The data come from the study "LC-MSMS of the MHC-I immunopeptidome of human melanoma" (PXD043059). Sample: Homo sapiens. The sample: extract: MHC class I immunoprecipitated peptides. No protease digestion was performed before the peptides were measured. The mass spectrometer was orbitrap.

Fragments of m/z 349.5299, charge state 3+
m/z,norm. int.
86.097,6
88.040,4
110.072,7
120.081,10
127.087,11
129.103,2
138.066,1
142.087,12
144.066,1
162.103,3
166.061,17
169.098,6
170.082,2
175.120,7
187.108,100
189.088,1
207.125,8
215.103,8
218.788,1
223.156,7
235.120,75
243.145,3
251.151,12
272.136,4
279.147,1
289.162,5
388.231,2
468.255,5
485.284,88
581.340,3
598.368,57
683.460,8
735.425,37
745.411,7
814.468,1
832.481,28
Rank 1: DVPHLPVNR 99%
Modified residues: none
Theoretical neutral mass: 1045.5669 Da
Share of listed intensity explained: 85%
Bonds covered: 7 of 8
Organism: Homo sapiens
Order not shown by the fragments: D1-V2
Ion assignments: a2 = 187.11, y4 = 485.28, internal PH = 235.12, y5 = 598.37, y6 = 735.43, y7 = 832.48, internal HL = 251.15, internal PH-CO = 207.13, b2 = 215.10, imm(H) = 110.07, internal HL-CO = 223.16, y1 = 175.12, imm(L/I) = 86.10, y2 = 289.16, y4-NH3 = 468.26, a1 = 88.04, y2-NH3 = 272.14, y4^2 = 243.15, y5-NH3 = 581.34, y3 = 388.23